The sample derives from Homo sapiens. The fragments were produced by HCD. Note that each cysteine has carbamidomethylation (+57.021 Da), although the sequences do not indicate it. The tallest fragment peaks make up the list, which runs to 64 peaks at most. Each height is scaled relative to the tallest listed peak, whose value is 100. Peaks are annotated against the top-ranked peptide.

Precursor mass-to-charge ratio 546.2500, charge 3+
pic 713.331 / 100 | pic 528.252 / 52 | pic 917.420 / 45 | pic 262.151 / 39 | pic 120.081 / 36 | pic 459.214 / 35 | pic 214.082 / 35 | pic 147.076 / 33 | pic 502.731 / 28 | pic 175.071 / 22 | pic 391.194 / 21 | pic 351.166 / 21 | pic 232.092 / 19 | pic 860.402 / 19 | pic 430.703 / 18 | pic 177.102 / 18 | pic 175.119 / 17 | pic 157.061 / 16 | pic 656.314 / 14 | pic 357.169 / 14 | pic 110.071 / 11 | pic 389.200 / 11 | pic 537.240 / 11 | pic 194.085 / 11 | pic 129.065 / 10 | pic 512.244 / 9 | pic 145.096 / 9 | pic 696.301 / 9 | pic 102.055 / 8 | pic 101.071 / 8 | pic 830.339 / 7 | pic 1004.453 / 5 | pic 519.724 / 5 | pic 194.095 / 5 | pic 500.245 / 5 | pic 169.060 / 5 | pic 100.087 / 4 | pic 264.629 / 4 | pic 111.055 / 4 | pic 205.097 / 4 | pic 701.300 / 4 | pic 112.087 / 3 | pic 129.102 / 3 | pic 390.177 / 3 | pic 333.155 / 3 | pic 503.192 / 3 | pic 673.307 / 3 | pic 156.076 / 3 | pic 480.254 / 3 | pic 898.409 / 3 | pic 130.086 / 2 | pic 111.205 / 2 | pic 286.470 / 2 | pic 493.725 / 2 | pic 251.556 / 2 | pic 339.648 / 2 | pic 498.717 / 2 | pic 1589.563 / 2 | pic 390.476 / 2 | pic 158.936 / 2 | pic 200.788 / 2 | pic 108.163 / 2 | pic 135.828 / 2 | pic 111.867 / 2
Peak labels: y1 +R at 175.119; y2 +S at 262.151; y3 +E at 391.194; y4 +H at 528.252; y4++ at 264.629; y5 +Q at 656.314; y6 +G at 713.331; y6++ at 357.169; y7 +F at 860.402; y7++ at 430.703; y8 +G at 917.420; y8++ at 459.214; y9 +S at 1004.453; y9++ at 502.731; y6-NH3 at 696.301; y9-H2O++ at 493.725; y10-H2O++ at 537.240; a1 at 102.055; internal SS-CO at 147.076; internal SS-H2O at 157.061; internal SS at 175.071; internal GF-CO at 177.102; internal GF at 205.097; internal SGS-H2O at 214.082; internal SGS at 232.092; internal FGQ at 333.155; internal GFGQ at 390.177; imm. Q at 101.071; imm. H at 110.071; imm. R-NH3 at 112.087; imm. F at 120.081
First choice: ESGSGKSSGFGQHESR - very high, 99%
PTMs: none
Elemental formula: C65H101N23O27
Precursor mass error: +2.7 ppm
Matched intensity: 81%
Cleavages seen: 9 of 15
Neutral mass: 1635.728 Da